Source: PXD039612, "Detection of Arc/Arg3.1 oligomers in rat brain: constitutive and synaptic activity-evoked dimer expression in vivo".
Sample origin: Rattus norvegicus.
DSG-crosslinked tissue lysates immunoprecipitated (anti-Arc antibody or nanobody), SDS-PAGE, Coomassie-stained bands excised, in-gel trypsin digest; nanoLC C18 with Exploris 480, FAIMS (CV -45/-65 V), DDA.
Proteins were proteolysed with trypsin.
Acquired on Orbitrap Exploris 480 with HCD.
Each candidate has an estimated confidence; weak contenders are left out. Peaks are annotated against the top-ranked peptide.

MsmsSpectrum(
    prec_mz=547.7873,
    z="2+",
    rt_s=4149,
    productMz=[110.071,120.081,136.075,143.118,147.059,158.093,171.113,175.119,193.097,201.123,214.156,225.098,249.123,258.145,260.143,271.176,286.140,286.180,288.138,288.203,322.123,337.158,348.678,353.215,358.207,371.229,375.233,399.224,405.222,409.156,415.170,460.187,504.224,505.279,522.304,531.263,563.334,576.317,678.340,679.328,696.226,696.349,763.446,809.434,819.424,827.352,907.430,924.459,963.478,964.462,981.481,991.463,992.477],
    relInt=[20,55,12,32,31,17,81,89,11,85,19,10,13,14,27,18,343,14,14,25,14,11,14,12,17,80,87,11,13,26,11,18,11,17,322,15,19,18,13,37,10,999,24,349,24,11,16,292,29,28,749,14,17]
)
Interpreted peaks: 175.119 y1 +R, 288.203 y2 +L, 375.233 y3 +S, 522.304 y4 +F, 696.349 y5 +C[Propionamide], 348.678 y5(2+), 809.434 y6 +I, 405.222 y6(2+), 924.459 y7 +D, 981.481 y8 +G, 171.113 b2 +LG, 286.140 b3 +D, 399.224 b4 +I, 158.093 y1-17, 271.176 y2-17, 358.207 y3-17, 505.279 y4-17, 678.340 y5-18, 679.328 y5-17, 907.430 y7-17, 963.478 y8-18, 964.462 y8-17, 143.118 a2, 258.145 a3, 371.229 a4, 201.123 SL internal, 260.143 IC[Propionamide]-28 internal, 288.138 IC[Propionamide] internal, 322.123 C[Propionamide]F internal, 409.156 C[Propionamide]FS internal, 460.187 GDIC[Propionamide] internal, 120.081 imm F
Suggested sequence: LGDIC[Propionamide]FSLR (strong)
Modifications: propionamide on C5 | Formula: C48H79N13O14S | Intensity explained: 92% | Cleavages seen: 8 of 8